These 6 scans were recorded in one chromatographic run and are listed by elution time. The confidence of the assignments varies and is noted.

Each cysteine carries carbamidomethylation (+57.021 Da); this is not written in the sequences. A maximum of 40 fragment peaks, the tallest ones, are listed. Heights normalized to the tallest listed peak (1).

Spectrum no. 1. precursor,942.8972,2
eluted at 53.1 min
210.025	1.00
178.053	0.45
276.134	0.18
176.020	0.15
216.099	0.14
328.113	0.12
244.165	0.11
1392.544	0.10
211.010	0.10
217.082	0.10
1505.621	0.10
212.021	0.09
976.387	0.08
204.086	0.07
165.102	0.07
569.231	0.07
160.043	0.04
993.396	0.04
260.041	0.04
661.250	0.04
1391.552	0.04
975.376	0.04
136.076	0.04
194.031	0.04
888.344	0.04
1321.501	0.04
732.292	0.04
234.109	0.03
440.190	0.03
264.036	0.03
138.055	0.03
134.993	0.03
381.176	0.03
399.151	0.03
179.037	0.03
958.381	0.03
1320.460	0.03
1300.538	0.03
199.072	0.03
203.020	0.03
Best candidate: SGSAHEYSSSPDDAIFQS (confidence 0.90)
Peaks accounted for:
immonium Y	136.076
y2-H2O	216.099
y2-NH3	217.082
y2	234.109
y3	381.176
b5	440.190
b6	569.231
b7	732.292
b9-H2O	888.344
b10-H2O	975.376
b10	993.396
b14	1391.552

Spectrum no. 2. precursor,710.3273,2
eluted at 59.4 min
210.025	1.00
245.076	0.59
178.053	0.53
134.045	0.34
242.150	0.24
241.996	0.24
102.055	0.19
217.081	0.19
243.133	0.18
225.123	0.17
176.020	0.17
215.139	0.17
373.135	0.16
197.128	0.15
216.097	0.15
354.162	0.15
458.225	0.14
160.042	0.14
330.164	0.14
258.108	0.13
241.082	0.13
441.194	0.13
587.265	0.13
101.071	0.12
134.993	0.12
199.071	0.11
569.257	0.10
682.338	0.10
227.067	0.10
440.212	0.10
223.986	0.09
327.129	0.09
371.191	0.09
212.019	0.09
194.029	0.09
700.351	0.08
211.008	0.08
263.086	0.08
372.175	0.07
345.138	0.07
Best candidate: ELESQISELQED (confidence 0.99)
Peaks accounted for:
immonium Q	101.071
a1	102.055
y1	134.045
a2	215.139
b2-H2O	225.123
b2	243.133
y2-H2O	245.076
y2	263.086
internal ESQ-H2O	327.129
internal LES	330.164
internal ESQ	345.138
b3-H2O	354.162
internal ELQ	371.191
b3	372.175
y3-H2O	373.135
b4-H2O	441.194
internal LESQ	458.225
b5-H2O	569.257
b5	587.265
b6-H2O	682.338
b6	700.351

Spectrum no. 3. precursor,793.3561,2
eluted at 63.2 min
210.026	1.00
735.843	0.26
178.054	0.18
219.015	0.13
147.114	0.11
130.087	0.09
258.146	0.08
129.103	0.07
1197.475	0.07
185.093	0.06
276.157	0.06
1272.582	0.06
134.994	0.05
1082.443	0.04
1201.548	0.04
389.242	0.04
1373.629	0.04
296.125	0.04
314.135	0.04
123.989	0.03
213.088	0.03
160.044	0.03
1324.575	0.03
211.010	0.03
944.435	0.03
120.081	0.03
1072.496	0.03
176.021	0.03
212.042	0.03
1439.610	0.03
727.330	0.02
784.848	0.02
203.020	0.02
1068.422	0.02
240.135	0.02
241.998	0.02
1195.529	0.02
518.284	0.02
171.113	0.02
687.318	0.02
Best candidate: DPTAEQFQEELEK with a sodium ion in place of a proton (+21.982 Da) (unlocalised) (confidence 0.90)
Peaks accounted for:
immonium F	120.081
y1-H2O	129.103
y1-NH3	130.087
y1	147.114
a2	185.093
b2	213.088
y2-H2O	258.146
y2	276.157
b3-H2O	296.125
b3	314.135
y3	389.242
y4	518.284
y11++	687.318
y12-NH3++	727.330
y12++	735.843
parent-NH3++	784.848
y7	944.435
b9	1068.422
y8	1072.496
b10	1197.475
y9	1201.548
y10	1272.582
y11	1373.629
b12	1439.610

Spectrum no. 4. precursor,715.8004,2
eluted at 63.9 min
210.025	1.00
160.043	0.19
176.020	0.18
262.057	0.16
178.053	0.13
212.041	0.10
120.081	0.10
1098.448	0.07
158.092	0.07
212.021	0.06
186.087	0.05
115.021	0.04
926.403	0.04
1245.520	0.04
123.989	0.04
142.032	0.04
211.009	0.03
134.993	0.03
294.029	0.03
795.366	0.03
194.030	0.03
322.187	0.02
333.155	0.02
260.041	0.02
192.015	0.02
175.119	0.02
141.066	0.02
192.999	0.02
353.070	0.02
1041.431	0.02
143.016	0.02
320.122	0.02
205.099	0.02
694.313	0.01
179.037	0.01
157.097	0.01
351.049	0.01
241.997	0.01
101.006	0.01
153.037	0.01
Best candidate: NAFGDMTNEEFR (confidence 0.90)
Peaks accounted for:
immonium F	120.081
a2	158.092
y1	175.119
b2	186.087
y2	322.187
b3	333.155
y5	694.313
y6	795.366
y7	926.403
y8	1041.431
y9	1098.448
y10	1245.520

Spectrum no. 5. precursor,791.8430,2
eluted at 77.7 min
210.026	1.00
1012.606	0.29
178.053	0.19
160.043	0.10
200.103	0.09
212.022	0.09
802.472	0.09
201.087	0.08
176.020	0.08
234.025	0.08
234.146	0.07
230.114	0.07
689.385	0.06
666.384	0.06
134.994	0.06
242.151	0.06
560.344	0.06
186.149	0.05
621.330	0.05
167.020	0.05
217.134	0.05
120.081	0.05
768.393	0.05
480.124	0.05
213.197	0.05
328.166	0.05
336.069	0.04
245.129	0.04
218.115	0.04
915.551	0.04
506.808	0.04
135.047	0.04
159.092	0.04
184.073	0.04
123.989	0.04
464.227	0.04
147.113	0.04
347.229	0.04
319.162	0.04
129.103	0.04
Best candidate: LQSGAWGCCPFTQA (confidence 0.60); or none of these (confidence 0.40)
Peaks accounted for:
immonium F	120.081
immonium W	159.092
y2-H2O	200.103
y2-NH3	201.087
y2	218.115
b2	242.151
y3	319.162

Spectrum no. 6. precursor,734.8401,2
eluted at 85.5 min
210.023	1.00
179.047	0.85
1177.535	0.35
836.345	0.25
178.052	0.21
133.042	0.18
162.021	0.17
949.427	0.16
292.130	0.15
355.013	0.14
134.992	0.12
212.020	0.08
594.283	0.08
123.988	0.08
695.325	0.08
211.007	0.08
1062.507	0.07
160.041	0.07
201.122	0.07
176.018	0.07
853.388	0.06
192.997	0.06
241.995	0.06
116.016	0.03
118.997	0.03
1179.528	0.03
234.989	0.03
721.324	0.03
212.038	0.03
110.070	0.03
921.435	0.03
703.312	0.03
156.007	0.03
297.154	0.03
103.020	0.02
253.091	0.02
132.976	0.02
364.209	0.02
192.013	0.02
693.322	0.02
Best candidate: AMFQCGLLQQLC (confidence 0.40); or none of these (confidence 0.60)
Peaks accounted for:
immonium C(cam)	133.042
y1	179.047
y2	292.130
b8	921.435
b10	1177.535

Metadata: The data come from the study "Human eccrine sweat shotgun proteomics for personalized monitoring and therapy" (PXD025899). The biological source of the sample is Homo sapiens. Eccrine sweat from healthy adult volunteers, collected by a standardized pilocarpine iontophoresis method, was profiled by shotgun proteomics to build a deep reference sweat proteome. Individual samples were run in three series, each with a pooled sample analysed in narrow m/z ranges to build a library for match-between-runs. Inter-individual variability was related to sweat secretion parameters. Acetonitrile protein precipitation, DTT/iodoacetamide, two-step trypsin digestion, C18 ZipTip desalting, MassPREP digest standard spike; nanoLC M-Class HSS T3 C18 180 min gradient, Q Exactive Plus, positive DDA top10; pooled libraries in split m/z ranges. The sample: run type: pooled QC. For digestion, trypsin was used. For these measurements the instrument was Q Exactive Plus and fragmentation was done by HCD.